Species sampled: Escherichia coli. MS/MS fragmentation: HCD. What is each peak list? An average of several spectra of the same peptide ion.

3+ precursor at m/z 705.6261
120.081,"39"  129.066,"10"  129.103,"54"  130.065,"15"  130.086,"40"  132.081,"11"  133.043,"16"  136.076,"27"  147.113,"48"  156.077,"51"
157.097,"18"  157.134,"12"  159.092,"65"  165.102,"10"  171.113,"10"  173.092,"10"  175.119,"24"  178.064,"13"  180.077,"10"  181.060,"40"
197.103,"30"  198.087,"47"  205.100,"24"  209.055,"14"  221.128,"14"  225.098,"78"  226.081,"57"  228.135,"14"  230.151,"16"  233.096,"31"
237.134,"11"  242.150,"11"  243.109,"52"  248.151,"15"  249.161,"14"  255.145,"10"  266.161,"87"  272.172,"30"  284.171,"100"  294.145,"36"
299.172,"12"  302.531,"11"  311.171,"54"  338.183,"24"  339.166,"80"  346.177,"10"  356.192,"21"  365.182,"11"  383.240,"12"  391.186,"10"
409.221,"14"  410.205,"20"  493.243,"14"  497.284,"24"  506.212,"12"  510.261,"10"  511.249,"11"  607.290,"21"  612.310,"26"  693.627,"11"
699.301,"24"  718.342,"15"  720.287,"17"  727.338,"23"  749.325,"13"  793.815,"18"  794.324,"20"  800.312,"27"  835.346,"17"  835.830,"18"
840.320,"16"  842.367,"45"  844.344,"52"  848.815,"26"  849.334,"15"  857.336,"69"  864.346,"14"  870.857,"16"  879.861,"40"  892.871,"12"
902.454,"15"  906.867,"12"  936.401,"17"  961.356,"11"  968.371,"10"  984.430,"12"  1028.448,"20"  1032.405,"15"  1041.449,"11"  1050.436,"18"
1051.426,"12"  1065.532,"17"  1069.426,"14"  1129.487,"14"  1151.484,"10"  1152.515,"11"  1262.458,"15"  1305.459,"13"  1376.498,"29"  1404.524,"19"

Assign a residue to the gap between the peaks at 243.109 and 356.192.
They sit 113.083 apart, and that matches leucine or isoleucine (L/I) (residue mass 113.084).

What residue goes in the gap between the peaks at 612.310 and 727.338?
The separation is 115.028, consistent with aspartate (D) at residue mass 115.027.

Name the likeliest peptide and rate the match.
{"QNLATFC(ph)QTWDDDNVHK": 0.99}

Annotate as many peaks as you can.
Imm-F	120.081
y1-H2O	129.103
y1-NH3	130.086
y1	147.113
Imm-W	159.092
b2-H2O	225.098
b2-NH3	226.081
b2	243.109
y2-H2O	266.161
y2	284.171
int. NLA	299.172
b3-H2O	338.183
b3-NH3	339.166
b3	356.192
y3	383.240
b4-H2O	409.221
b4-NH3	410.205
y4	497.284
y8-NH3^2	506.212
b5-H2O	510.261
b5-NH3	511.249
y5	612.310
y6	727.338
y13-H2O^2	835.830
b7-H2O	840.320
y7	842.367
b8-H2O	968.371
y8	1028.448
b9-H2O	1069.426
y9	1129.487